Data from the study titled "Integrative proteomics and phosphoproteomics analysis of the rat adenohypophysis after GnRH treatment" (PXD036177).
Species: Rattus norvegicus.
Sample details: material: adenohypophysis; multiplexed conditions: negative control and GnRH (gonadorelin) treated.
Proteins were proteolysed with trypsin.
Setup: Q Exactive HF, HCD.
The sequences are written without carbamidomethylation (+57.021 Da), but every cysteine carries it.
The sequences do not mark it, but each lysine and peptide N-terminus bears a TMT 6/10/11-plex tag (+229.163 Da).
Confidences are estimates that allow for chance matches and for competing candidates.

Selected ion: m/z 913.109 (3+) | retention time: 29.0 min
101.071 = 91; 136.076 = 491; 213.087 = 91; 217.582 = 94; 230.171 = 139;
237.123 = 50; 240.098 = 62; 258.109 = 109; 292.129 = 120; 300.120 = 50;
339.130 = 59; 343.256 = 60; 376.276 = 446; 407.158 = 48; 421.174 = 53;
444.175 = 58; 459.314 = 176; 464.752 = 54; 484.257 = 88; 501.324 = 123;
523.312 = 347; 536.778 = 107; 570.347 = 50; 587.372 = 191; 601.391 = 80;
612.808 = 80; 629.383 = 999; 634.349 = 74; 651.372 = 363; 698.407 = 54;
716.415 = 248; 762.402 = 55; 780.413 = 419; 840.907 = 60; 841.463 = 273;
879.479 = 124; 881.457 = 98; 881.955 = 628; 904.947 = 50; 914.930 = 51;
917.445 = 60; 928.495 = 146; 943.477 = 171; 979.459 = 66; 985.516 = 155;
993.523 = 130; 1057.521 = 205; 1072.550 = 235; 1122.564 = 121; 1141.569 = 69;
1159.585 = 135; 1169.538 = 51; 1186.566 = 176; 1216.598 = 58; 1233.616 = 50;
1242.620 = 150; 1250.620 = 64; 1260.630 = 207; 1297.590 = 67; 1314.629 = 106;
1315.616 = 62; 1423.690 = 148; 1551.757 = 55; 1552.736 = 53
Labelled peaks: {"imm(Q)": 101.071, "imm(Y)": 136.076, "internal PD": 213.087, "intact tag": 230.171, "internal QE-H2O": 240.098, "internal QE": 258.109, "internal YQ": 292.129, "internal PDS": 300.120, "b1": 343.256, "y1": 376.276, "internal ENY": 407.158, "internal YQE": 421.174, "internal PDSGS": 444.175, "y2-CH4SO": 459.314, "b3": 501.324, "y2": 523.312, "y3-CH4SO": 587.372, "a4": 601.391, "b4": 629.383, "y3-NH3": 634.349, "y3": 651.372, "y4-CH4SO": 716.415, "y4-H2O": 762.402, "y4": 780.413, "b6": 841.463, "y5-CH4SO": 879.479, "b7": 928.495, "y5": 943.477, "b8": 985.516, "y6-CH4SO": 993.523, "y6": 1057.521, "b9": 1072.550, "y7-CH4SO": 1122.564, "b10-H2O": 1141.569, "b10": 1159.585, "y7": 1186.566, "b11-H2O": 1242.620, "y8-CH4SO": 1250.620, "b11": 1260.630, "y8-NH3": 1297.590, "y8": 1314.629, "b12": 1423.690, "b13": 1551.757}
Putative IDs:
- LGTQPDSGSSTYQENYEQM[Oxidation]K (99%)
Formula: C110[13C]8H183N27[15N]2O43S
Intensity explained: 80%
Bond coverage: 17 of 19
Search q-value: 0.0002
From protein: Methylcrotonoyl-CoA carboxylase beta chain, mitochondrial (Mccc2, Q5XIT9)
Residues: 31-50
Organism: Rattus norvegicus
Stretches of unproven order: G2-T3, P5-D6